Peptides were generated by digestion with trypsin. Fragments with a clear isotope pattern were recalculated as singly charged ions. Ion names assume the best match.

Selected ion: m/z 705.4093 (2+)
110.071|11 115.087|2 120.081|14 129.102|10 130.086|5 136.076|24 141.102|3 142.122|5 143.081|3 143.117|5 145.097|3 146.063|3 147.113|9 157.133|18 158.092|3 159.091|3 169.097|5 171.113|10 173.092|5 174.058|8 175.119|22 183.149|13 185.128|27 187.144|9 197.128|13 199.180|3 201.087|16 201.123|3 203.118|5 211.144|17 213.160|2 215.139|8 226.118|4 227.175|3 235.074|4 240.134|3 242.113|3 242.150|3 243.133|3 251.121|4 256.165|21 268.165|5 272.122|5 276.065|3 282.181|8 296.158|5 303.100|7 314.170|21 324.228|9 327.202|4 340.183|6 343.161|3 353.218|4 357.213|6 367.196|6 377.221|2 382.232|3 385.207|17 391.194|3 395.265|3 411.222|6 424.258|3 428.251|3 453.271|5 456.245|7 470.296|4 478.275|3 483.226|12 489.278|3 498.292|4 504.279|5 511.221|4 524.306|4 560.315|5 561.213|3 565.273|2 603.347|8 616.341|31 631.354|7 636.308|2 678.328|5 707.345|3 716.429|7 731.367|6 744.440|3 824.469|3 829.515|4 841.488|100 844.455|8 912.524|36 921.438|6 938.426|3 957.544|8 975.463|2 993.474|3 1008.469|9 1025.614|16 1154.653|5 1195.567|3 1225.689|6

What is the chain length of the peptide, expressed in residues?
It contains 15 residues.

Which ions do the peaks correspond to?
  157.13 a2+
  158.09 y1-NH3+
  175.12 y1+
  185.13 b2+
  256.17 b3+
  282.18 LAP internal
  296.16 LAE-H2O internal
  314.17 LAE internal
  327.20 LAAA internal
  353.22 APLA internal
  357.21 a4+
  367.20 b4-H2O+
  385.21 b4+
  395.27 LAPL internal
  411.22 ELAP internal
  424.26 PLAAA internal
  470.30 a5+
  489.28 y5+
  498.29 b5+
  560.32 y6+
  631.35 y7+
  744.44 y8+
  824.47 y9-NH3+
  841.49 y9+
  912.52 y10+
  1025.61 y11+
  1154.65 y12+
  1225.69 y13+

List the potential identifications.
ALAELAPLAAATAAR
Est. probability: 0.99

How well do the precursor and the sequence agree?
The calculated m/z is 705.4092, so the error is +0.2 ppm.

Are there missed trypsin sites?
Missed sites: 0.